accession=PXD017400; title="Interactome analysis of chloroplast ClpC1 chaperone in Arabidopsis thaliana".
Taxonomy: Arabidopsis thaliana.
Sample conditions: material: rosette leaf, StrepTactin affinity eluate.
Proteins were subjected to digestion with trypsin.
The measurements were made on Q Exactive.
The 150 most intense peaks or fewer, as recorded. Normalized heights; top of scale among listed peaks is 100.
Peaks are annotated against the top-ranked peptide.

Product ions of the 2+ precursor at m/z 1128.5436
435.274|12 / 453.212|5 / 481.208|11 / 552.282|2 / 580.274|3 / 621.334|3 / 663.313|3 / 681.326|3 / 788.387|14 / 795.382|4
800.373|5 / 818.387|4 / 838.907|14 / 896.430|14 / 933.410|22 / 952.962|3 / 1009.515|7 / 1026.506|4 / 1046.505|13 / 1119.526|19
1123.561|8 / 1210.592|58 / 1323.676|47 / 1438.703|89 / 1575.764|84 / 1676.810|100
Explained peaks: y3 +FLR = 435.274; y5 +AD = 621.334; y6 +C[Propionamide] = 795.382; y7 +T = 896.430; y8 +L = 1009.515; y9 +N = 1123.561; y10 +S = 1210.592; y11 +I = 1323.676; y12 +D = 1438.703; y13 +H = 1575.764; y13^2+ = 788.387; y14 +T = 1676.810; y14^2+ = 838.907; y16^2+ +EV = 952.962; y17^2+ +F = 1026.506; b4 = 481.208; b5 +V = 580.274; b6 +T = 681.326; b7 +H = 818.387; b8 +D = 933.410; b9 +I = 1046.505; b6-18 = 663.313; b7-18 = 800.373; a4 = 453.212; a5 = 552.282; p-18^2+ = 1119.526
Assignment: GFFEVTHDISNLTC[Propionamide]ADFLR
Confidence: more likely than not
Lower-ranked matches: nothing close
Measured neutral mass: 2255.073 Da